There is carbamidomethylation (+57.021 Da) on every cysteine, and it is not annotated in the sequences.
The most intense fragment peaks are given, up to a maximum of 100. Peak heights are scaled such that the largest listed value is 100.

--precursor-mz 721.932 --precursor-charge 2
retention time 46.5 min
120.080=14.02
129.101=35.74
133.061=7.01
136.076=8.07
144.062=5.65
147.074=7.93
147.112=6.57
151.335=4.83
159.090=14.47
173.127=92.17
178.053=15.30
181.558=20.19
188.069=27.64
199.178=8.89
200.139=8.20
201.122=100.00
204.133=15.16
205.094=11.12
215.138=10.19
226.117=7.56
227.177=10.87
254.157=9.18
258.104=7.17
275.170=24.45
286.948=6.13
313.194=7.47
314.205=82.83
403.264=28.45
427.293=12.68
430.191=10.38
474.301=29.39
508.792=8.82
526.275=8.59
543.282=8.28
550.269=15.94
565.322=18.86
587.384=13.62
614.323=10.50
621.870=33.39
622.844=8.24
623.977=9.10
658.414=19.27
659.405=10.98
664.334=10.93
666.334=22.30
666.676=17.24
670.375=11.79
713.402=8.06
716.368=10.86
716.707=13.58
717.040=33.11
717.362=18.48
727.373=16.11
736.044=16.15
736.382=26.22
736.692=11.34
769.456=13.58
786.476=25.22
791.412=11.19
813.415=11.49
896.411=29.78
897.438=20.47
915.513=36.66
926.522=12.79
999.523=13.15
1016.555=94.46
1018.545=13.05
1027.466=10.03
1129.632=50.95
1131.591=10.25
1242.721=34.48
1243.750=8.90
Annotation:
mz,ion
129.101,y1-H2O
147.112,y1
173.127,a2
200.139,int(AK)
201.122,b2
204.133,y2
215.138,int(LT)
275.170,y3
314.205,b3
403.264,y4
427.293,b4
430.191,int(TEQA)
474.301,y5
508.792,y10(2+)
565.322,y11(2+)
587.384,y6
621.870,y12(2+)
658.414,y7
713.402,parent-NH3(2+)
769.456,y8-NH3
786.476,y8
915.513,y9
999.523,y10-NH3
1016.555,y10
1129.632,y11
1242.721,y12
Proposed peptide: SILLTEQALAKAGK, probability 0.99
PTMs: none; Molecular formula: C64H115N17O20; Calculated monoisotopic mass: 1441.8504 Da; Intensity explained: 58%; Backbone bonds with an ion: 12 of 13; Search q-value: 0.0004; Protein match: Extracellular glycoprotein lacritin (LACRT, Q9GZZ8); Protein positions: 91-104; Species: Homo sapiens; Precursor neutral mass: 1441.849 Da; Order not fixed by the main ion series: S1-I2

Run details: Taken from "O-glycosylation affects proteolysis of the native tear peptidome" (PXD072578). Sample source (organism): Homo sapiens. Experimental condition: material: tear fluid; extract: endogenous peptides (10 kDa filtrate). No digest: the peptides were measured without adding a protease. The instrument was Orbitrap Eclipse, and the fragmentation method was HCD.